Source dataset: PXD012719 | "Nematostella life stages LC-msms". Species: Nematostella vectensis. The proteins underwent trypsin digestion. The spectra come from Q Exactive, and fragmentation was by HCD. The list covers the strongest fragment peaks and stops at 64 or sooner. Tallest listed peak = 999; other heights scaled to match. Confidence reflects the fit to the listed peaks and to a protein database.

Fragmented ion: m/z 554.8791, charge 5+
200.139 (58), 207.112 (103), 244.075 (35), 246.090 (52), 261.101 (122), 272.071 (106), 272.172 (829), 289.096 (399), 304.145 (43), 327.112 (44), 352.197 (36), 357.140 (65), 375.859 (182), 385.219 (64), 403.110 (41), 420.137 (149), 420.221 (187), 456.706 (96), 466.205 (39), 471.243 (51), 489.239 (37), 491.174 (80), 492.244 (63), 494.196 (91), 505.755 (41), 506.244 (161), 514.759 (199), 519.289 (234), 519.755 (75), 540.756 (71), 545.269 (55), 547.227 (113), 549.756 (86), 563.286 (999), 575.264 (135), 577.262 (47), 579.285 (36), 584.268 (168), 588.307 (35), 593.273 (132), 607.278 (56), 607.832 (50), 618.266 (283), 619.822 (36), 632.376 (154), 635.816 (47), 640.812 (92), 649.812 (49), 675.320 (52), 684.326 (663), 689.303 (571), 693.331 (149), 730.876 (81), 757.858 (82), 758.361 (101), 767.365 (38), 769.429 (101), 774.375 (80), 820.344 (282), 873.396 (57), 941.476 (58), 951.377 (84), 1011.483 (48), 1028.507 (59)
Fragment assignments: y4 420.22 | y5 519.29 | y6 632.38 | y7 769.43 | y7 2+ 385.22 | y9 941.48 | y9 2+ 471.24 | y10 1028.51 | y10 2+ 514.76 | y11 2+ 563.29 | y11 3+ 375.86 | y12 2+ 619.82 | b3 352.20 | b8 2+ 456.71 | b9 1011.48 | b9 2+ 506.24 | b10 2+ 549.76 | b11 2+ 593.27 | b12 2+ 649.81 | b13 2+ 693.33 | y10-H2O 2+ 505.76 | b10-H2O 2+ 540.76 | b11-H2O 2+ 584.27 | b12-H2O 2+ 640.81 | b13-H2O 2+ 684.33 | b14-H2O 2+ 757.86 | int. PSGD 357.14 | int. DHNV 466.21 | int. PSGDH 494.20 | int. PSGDHL 607.28 | b14-H2O 2+ 13C 758.36
What it could be: {"TLHGHDHNVSSISFLPSGDHLVSASR": 0.99}
Formula: C119H184N38O39; Theoretical neutral mass: 2769.3583 Da; Bond coverage: 15 of 25; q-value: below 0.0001; Protein match: Lissencephaly-1 homolog (v1g242515, A7S338); Observed mass: 2769.359 Da